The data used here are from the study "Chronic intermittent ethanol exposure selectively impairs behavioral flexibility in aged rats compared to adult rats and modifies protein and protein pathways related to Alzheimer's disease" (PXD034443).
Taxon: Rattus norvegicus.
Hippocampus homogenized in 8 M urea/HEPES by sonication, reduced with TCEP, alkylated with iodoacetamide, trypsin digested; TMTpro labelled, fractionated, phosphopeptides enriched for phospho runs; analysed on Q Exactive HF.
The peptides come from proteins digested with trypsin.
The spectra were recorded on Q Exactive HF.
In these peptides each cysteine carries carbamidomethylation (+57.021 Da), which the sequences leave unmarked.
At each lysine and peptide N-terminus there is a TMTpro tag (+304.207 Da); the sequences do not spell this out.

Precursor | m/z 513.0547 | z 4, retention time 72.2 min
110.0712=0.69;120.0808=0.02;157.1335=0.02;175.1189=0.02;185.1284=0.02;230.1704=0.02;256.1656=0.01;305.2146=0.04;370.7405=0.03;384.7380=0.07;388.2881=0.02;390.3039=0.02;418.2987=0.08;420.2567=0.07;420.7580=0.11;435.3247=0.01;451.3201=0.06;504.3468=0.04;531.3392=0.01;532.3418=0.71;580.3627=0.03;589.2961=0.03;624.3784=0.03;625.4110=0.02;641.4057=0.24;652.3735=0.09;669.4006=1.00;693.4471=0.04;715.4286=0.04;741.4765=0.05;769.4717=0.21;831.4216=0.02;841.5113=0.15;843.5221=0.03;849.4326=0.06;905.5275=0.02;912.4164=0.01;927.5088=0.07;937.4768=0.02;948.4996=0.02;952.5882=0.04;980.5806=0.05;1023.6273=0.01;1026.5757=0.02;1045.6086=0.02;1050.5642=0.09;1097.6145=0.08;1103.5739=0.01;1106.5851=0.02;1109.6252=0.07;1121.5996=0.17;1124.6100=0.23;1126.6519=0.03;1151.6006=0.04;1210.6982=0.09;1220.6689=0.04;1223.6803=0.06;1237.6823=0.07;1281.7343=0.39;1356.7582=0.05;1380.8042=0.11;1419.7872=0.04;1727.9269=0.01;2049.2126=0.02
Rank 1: LNHVAIAVPDLEK, carrying a sodium ion in place of a proton (+21.982 Da) at an undetermined site (fairly high, 90%)
Taxon: Rattus norvegicus; Observed mass: 2048.190 Da
Peak labels:
immonium H 110.0712
internal AI-CO 157.1335
internal AI 185.1284
internal AIA 256.1656
cleaved tag 305.2146
b4²⁺ 384.7380
a1 390.3039
b1 418.2987
b5²⁺ 420.2567
y1 451.3201
a2 504.3468
b2 532.3418
y2 580.3627
a3 641.4057
b3-NH3 652.3735
b3 669.4006
y3 693.4471
y5 927.5088
b6 952.5882
b7 1023.6273
y6 1026.5757
y7 1097.6145
y8 1210.6982
y9 1281.7343
b10 1356.7582
y10 1380.8042